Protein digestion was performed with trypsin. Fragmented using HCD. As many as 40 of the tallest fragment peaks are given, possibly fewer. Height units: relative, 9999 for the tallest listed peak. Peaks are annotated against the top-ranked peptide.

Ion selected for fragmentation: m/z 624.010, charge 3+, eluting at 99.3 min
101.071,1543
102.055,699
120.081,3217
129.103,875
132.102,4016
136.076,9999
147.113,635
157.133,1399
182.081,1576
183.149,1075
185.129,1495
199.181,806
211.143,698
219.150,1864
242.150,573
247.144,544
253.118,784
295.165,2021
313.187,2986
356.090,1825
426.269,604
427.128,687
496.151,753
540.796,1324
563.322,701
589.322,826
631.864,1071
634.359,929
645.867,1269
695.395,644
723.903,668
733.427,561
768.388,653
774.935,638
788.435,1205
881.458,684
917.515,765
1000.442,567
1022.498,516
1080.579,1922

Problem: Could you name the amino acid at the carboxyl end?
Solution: L/I (leucine or isoleucine).

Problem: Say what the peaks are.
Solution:
132.102 → y1 +L
295.165 → y2 +Y
185.129 → b2 +AL
313.187 → b3 +Q
426.269 → b4 +I
917.515 → b8
1080.579 → b9 +Y
540.796 → b9++
589.322 → b10++ +P
645.867 → b11++ +I
695.395 → b12++ +V
723.903 → b13++ +G
788.435 → b14++ +E
157.133 → a2
183.149 → PI-CO internal
211.143 → PI internal
242.150 → LQ internal
101.071 → imm Q
102.055 → imm E
136.076 → imm Y

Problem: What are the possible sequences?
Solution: ALQIKPEHYPIVGEYL
Conf.: 0.99

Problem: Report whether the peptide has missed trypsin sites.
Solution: No missed sites.

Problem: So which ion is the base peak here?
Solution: Identity of m/z 136.076: imm Y - the immonium ion of tyrosine.

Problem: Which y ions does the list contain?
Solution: y1 and y2.

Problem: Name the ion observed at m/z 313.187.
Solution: That peak, m/z 313.187, is b3: the first 3 residues (ALQ), charge 1+.